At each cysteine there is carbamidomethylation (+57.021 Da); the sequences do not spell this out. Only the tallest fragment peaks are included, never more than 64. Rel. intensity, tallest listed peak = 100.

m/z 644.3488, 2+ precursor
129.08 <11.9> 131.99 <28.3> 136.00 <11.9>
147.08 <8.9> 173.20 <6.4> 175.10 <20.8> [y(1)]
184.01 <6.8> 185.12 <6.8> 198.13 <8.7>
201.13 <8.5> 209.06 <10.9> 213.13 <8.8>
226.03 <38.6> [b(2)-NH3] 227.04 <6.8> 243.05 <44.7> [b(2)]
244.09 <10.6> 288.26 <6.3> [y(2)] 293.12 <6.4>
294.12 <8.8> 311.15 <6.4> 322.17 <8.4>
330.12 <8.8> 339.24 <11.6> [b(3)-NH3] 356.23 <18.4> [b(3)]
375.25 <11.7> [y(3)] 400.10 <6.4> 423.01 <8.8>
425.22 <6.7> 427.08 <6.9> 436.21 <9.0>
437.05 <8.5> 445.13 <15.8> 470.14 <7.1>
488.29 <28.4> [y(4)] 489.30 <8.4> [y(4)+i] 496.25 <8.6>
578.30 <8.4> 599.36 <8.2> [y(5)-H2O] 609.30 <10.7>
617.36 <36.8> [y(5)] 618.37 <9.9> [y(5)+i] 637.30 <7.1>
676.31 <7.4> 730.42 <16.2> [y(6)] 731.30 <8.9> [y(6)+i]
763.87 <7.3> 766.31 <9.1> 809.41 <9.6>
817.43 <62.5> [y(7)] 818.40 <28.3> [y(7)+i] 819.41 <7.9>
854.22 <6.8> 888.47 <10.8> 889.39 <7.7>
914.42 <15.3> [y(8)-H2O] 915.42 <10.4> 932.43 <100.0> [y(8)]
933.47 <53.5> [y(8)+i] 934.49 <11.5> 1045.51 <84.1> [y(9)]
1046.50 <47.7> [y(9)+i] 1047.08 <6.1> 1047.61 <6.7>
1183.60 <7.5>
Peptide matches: {"NQIDSLELSLR": "99%"}
Error: +0.0 ppm
Bond coverage: 9 of 10
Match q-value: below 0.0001
From protein: Uncharacterized protein (Tery_3250, Q10ZG0)
Residues: 503-513
Species: Trichodesmium erythraeum

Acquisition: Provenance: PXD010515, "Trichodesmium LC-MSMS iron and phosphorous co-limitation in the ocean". The biological material was derived from Trichodesmium erythraeum IMS101. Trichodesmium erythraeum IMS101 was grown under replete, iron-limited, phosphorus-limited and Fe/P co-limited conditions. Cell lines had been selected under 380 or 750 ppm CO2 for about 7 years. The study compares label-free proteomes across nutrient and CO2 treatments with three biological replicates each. Experimental condition: strain: IMS101. Cleavage enzyme: trypsin. The mass spectrometer was Orbitrap Fusion. Expect fragment mass errors of up to 0.5 m/z.